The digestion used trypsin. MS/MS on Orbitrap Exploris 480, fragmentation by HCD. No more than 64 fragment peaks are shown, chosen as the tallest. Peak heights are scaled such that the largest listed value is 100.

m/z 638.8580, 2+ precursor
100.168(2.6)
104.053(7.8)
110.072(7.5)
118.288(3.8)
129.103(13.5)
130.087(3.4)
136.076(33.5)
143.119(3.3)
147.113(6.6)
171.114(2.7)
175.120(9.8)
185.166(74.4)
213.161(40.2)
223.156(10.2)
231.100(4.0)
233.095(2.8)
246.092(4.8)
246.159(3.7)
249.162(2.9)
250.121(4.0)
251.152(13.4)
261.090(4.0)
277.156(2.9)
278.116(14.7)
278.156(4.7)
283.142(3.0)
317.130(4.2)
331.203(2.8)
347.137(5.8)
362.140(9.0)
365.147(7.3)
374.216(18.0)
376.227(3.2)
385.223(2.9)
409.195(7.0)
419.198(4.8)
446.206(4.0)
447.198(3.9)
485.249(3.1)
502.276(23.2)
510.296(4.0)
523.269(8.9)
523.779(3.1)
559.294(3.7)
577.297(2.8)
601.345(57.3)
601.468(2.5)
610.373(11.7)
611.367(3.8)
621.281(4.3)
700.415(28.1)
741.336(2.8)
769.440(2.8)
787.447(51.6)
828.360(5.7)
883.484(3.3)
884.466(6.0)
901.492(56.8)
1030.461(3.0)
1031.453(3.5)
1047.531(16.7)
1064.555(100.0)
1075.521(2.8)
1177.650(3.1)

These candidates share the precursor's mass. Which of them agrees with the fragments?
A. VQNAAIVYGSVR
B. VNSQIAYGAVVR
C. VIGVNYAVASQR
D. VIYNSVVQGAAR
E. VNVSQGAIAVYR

(D)
The b and y ion matches total 2 for A, 2 for B, 4 for C, 13 for D and 2 for E.

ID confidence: secure
Peak assignments: 136.076 [immonium Y]; 175.120 [y1]; 185.166 [a2]; 213.161 [b2]; 246.159 [y2]; 249.162 [int. IY-CO]; 250.121 [int. YN-CO]; 277.156 [int. IY]; 278.116 [int. YN]; 347.137 [int. YNS-H2O]; 365.147 [int. YNS]; 374.216 [y4]; 376.227 [b3]; 385.223 [y8-H2O^2]; 485.249 [y5-NH3]; 502.276 [y5]; 523.779 [y10-H2O^2]; 559.294 [b5-H2O]; 577.297 [b5]; 601.345 [y6]; 700.415 [y7]; 769.440 [y8-H2O]; 787.447 [y8]; 883.484 [y9-H2O]; 884.466 [y9-NH3]; 901.492 [y9]; 1047.531 [y10-NH3]; 1064.555 [y10]; 1177.650 [y11]